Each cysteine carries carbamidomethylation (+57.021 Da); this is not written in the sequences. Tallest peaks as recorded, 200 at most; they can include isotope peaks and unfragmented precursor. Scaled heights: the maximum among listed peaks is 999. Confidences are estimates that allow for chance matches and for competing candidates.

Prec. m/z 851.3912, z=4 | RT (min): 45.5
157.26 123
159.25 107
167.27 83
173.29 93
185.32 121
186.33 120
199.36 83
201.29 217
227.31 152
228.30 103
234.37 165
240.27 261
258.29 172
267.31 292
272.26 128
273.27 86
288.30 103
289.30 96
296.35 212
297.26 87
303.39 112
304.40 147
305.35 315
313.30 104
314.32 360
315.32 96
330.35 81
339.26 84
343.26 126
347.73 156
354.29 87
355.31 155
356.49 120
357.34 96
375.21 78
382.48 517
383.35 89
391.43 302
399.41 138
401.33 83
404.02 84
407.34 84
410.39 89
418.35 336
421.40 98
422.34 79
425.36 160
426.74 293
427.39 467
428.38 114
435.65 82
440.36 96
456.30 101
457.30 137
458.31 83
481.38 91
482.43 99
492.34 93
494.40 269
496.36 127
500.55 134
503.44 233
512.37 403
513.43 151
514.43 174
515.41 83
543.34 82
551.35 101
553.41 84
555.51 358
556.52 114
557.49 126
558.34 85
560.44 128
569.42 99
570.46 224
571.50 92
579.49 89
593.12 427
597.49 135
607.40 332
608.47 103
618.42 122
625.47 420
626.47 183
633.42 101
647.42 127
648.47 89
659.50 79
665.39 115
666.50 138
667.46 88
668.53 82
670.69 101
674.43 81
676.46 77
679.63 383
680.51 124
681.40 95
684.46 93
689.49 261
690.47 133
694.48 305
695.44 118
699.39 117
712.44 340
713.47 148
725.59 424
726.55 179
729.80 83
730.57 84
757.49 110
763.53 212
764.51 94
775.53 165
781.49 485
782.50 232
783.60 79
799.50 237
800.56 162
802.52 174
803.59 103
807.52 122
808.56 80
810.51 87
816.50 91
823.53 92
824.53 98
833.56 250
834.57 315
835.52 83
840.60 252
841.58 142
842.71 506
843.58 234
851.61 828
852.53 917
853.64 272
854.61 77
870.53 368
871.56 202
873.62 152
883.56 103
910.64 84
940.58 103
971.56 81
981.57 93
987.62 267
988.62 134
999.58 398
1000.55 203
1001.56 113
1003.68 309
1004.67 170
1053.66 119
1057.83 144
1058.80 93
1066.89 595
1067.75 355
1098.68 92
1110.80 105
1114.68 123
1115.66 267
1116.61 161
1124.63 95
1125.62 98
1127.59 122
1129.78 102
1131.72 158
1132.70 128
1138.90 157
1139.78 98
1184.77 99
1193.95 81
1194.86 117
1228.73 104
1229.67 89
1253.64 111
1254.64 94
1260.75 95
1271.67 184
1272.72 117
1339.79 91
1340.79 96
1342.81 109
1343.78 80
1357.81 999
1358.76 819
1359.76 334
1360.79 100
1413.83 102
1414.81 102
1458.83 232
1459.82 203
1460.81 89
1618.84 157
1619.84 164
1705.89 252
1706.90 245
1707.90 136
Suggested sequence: HESASLSSAEQGSPSELSCTPEQYDGLHLASK 0.99
Calculated mass: 3401.5318 Da
From protein: Uncharacterized protein (Tb10.26.0630, Q389K6)
Neutral mass: 3401.536 Da
Ion assignments:
234.37 → y2+ +SK
305.35 → y3+ +A
418.35 → y4+ +L
555.51 → y5+ +H
668.53 → y6+ +L
725.59 → y7+ +G
840.60 → y8+ +D
1003.68 → y9+ +Y
1131.72 → y10+ +Q
1260.75 → y11+ +E
1357.81 → y12+ +P
679.63 → y12++
1458.83 → y13+ +T
1618.84 → y14+ +C
1705.89 → y15+ +S
1066.89 → y19++
1138.90 → y21++ +GS
267.31 → b2+ +HE
354.29 → b3+ +S
425.36 → b4+ +A
512.37 → b5+ +S
625.47 → b6+ +L
313.30 → b6++
712.44 → b7+ +S
799.50 → b8+ +S
870.53 → b9+ +A
999.58 → b10+ +E
500.55 → b10++
1127.59 → b11+ +Q
593.12 → b12++ +G
1271.67 → b13+ +S
288.30 → y3-NH3+
401.33 → y4-NH3+
823.53 → y8-NH3+
1114.68 → y10-NH3+
407.34 → b4-H2O+
694.48 → b7-H2O+
781.49 → b8-H2O+
981.57 → b10-H2O+
1253.64 → b13-H2O+
607.40 → y16+++ or b6-H2O+
1339.79 → b25++ or y12-H2O+
1340.79 → y12-NH3+ or a14+
513.43 → b5+ iso1
556.52 → y5+ iso1
626.47 → b6+ iso1
695.44 → b7-H2O+ iso1
713.47 → b7+ iso1
726.55 → y7+ iso1
782.50 → b8-H2O+ iso1
841.58 → y8+ iso1
871.56 → b9+ iso1
1000.55 → b10+ iso1
1004.67 → y9+ iso1
1132.70 → y10+ iso1
1272.72 → b13+ iso1
1358.76 → y12+ iso1
1459.82 → y13+ iso1
1619.84 → y14+ iso1
1706.90 → y15+ iso1

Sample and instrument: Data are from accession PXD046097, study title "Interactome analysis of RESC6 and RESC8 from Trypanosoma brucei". The sample originates from Trypanosoma brucei. enzyme=trypsin. The measurements used Orbitrap Fusion Lumos as the mass spectrometer and HCD for fragmentation. Fragment tolerance: 0.5 m/z.